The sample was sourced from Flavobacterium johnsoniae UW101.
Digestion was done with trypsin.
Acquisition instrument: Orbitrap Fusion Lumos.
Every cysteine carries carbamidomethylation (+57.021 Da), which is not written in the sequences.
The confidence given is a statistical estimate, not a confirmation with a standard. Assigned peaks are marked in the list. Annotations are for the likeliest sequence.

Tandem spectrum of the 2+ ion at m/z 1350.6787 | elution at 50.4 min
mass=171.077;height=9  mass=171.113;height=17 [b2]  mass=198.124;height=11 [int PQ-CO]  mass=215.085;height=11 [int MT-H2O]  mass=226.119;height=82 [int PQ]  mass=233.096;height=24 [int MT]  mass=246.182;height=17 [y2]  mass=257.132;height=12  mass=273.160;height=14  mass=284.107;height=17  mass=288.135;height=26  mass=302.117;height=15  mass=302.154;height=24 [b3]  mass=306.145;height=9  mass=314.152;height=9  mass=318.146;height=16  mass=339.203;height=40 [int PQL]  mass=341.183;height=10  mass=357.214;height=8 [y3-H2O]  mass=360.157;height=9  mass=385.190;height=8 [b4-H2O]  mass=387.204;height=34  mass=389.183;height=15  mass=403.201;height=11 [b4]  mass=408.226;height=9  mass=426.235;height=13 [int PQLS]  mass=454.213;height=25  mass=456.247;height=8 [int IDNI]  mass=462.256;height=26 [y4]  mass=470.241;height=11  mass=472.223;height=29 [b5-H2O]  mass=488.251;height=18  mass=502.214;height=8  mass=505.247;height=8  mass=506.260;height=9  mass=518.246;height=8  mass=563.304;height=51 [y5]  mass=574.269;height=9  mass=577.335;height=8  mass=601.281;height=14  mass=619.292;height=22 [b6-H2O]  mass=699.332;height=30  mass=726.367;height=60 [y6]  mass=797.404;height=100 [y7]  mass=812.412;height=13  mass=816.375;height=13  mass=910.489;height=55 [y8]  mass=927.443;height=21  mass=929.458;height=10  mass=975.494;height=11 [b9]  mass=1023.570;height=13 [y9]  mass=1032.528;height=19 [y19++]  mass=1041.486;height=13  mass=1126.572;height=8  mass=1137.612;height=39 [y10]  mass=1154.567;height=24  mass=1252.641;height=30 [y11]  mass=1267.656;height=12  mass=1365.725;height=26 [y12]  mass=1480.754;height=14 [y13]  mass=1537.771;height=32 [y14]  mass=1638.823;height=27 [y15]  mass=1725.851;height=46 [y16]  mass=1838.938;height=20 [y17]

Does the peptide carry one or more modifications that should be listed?
No, there is none to report.

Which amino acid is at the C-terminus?
That is lysine (K).

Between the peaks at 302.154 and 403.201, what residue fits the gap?
The peaks are 101.047 apart, matching threonine (T) with residue mass 101.048.

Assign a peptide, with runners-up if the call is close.
AVMTSFPQLSTGDIDNIIAYTSEVK
Estimated confidence: 99%